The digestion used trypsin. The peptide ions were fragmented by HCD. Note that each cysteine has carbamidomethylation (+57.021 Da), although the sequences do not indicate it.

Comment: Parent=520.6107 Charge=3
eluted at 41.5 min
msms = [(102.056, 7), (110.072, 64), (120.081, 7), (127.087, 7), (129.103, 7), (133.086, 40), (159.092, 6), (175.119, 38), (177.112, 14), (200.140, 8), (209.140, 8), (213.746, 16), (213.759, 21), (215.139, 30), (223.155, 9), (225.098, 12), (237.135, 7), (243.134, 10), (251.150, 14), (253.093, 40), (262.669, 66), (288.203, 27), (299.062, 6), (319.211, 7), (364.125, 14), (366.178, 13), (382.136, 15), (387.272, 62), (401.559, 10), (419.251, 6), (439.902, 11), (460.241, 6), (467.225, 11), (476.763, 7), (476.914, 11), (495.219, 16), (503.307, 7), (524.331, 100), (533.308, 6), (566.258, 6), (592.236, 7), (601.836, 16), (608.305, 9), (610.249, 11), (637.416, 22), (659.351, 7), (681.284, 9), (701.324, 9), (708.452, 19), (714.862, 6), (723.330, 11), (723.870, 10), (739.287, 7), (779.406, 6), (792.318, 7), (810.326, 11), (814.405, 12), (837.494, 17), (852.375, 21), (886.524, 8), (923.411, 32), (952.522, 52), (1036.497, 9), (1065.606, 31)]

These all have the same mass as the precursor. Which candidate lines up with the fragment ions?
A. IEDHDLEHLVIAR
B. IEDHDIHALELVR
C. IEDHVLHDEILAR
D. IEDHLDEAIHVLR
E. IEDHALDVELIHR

The answer is IEDHLDEAIHVLR, option D. A count of matched b and y ions gives 14 for A, 13 for B, 8 for C, 24 for D and 9 for E.

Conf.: high
Labelled peaks:
y1 +R 175.119
y2 +L 288.203
y3 +V 387.272
y4 +H 524.331
y4 2+ 262.669
y5 +I 637.416
y5 2+ 319.211
y6 +A 708.452
y7 +E 837.494
y7 2+ 419.251
y8 +D 952.522
y8 2+ 476.763
y9 +L 1065.606
y9 2+ 533.308
y10 2+ +H 601.836
y10 3+ 401.559
y11 2+ +D 659.351
y11 3+ 439.902
y12 2+ +E 723.870
b2 +IE 243.134
b4 +DH 495.219
b5 +L 608.305
b6 +D 723.330
b7 +E 852.375
b8 +A 923.411
b9 +I 1036.497
y12-H2O 2+ 714.862
a2 215.139
a4 467.225
int HV-CO 209.140
int HL-CO 223.155
int DH-CO 225.098
int HV 237.135
int HL 251.150
int DH 253.093
int EDH-H2O 364.125
int DHL 366.178
int EDH 382.136
immonium E 102.056
immonium H 110.072